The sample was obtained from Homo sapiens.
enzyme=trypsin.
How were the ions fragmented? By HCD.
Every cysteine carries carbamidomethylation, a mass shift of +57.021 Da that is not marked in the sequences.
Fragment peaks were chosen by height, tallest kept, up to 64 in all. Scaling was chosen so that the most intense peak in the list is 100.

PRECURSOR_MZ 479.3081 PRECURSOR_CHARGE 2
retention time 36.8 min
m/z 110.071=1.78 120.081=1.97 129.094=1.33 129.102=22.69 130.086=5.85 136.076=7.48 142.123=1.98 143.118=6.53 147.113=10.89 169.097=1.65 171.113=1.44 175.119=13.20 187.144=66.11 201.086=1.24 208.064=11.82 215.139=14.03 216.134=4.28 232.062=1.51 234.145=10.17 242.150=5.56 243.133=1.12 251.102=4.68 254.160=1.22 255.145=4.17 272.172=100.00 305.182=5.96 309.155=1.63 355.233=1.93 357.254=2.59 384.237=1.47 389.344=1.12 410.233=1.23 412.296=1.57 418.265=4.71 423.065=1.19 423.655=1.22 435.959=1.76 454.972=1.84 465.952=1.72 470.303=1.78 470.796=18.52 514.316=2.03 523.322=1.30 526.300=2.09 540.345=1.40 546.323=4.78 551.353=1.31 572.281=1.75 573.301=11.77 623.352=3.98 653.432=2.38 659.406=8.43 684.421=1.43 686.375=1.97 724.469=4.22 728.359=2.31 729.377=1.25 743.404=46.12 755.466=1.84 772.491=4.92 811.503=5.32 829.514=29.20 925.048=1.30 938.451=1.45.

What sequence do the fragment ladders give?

Precursor (2+) at m/z 479.3081: neutral mass 956.602 Da.

y ions, from the C-terminus, starting at water plus a proton (19.018):
y1 147.113: +128.095 = K
y2 234.145: +87.032 = S
y3 305.182: +71.037 = A
y4 418.265: +113.083 = L/I
y5 546.323: +128.058 = Q
y6 659.406: +113.083 = L/I
y7 772.491: +113.085 = L/I
y8 829.514: +57.023 = G
Mass difference, last y ion to MH+: 128.09 = K

b series, N-terminal end first, starting from the mass of a proton (1.007):
b? 412.296: +411.289 = a gap, left open
b? 540.345: +128.049 = Q
b? 653.432: +113.087 = L/I
b? 724.469: +71.037 = A
b? 811.503: +87.034 = S
From: last b ion; to: whole peptide (MH+ - H2O); difference: 128.10 = K

For the matched peptide, KGLLQLASK, the calculated mass is 956.602 Da. The steps do not tell L from I, so the letters chosen there are not shown by the ladders.

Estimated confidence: very strong
Assignments:
| m/z | ion |
|---|---|
| 147.113 | y(1) |
| 234.145 | y(2) |
| 305.182 | y(3) |
| 418.265 | y(4) |
| 546.323 | y(5) |
| 659.406 | y(6) |
| 772.491 | y(7) |
| 829.514 | y(8) |
| 412.296 | b(4) |
| 540.345 | b(5) |
| 653.432 | b(6) |
| 724.469 | b(7) |
| 811.503 | b(8) |
| 129.102 | y(1)-18 |
| 130.086 | y(1)-17 |
| 216.134 | y(2)-18 |
| 755.466 | y(7)-17 |
| 169.097 | b(2)-17 |
| 523.322 | b(5)-17 |
| 470.303 | precursor-18^2+ |
| 470.796 | precursor-17^2+ |
| 355.233 | int(LLQ) |